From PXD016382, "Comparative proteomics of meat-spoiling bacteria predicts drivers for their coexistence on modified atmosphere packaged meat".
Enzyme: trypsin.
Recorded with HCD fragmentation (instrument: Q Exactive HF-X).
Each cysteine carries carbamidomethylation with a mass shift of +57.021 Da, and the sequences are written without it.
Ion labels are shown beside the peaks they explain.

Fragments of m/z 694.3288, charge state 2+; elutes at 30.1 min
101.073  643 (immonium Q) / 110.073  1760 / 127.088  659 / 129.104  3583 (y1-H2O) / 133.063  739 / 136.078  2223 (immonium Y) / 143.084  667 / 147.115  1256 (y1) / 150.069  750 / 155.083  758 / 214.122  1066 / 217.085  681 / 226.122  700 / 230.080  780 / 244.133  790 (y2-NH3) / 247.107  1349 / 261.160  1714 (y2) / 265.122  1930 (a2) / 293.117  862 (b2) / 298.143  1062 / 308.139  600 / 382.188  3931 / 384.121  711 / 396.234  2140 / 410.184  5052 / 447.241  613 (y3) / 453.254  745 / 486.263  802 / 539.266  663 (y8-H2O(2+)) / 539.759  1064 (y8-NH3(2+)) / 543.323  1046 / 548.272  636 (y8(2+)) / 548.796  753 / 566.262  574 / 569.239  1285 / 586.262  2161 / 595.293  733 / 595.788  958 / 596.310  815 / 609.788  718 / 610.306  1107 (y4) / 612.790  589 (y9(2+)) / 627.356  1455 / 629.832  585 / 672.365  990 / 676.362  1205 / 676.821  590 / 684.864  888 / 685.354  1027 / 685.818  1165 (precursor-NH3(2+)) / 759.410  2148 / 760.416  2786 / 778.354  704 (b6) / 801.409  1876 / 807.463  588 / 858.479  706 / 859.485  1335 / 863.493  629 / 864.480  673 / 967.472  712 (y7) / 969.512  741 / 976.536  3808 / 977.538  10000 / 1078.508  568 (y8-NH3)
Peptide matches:
1. YEQNKDYWNK	99%
Elemental formula: C63H86N16O20; Mass error: +16.3 ppm; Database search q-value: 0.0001; Precursor neutral mass: 1386.643 Da; Order not fixed by the main ion series: N4-D6
Probably mixed in: DTVKVEEPAGNNN (2+, m/z 693.84): y1 133.063, b2 217.085, y2 247.107, b5 543.323, y6 586.262, b6 672.365, b7 801.409